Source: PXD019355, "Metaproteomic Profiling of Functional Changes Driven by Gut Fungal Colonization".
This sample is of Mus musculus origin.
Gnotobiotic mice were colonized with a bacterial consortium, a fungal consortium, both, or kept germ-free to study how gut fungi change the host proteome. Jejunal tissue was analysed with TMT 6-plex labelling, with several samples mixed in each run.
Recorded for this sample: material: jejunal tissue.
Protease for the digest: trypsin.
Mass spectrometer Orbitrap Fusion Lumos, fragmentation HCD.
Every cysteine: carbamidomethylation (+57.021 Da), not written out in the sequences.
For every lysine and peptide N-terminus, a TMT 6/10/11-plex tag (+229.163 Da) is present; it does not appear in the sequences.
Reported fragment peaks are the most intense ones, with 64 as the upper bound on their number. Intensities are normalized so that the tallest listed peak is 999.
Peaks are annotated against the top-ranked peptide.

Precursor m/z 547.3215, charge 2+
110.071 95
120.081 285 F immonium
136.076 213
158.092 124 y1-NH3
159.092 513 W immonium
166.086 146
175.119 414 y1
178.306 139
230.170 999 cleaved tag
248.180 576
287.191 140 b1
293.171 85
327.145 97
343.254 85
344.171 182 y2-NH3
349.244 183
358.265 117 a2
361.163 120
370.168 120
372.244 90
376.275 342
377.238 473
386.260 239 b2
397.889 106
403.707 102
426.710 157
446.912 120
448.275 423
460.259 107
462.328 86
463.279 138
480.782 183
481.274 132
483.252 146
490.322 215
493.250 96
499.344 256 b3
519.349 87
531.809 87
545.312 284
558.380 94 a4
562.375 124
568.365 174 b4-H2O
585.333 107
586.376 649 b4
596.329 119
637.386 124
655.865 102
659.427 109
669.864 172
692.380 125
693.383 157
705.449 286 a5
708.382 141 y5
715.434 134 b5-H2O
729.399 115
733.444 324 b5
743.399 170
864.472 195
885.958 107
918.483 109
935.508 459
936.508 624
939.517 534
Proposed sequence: GVLSFWR, high
Molecular formula: C50[13C]4H81N12[15N]O11 | Calculated mass: 1092.6283 Da | Backbone bonds with an ion: 6 of 6 | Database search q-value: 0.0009 | Observed mass: 1092.628 Da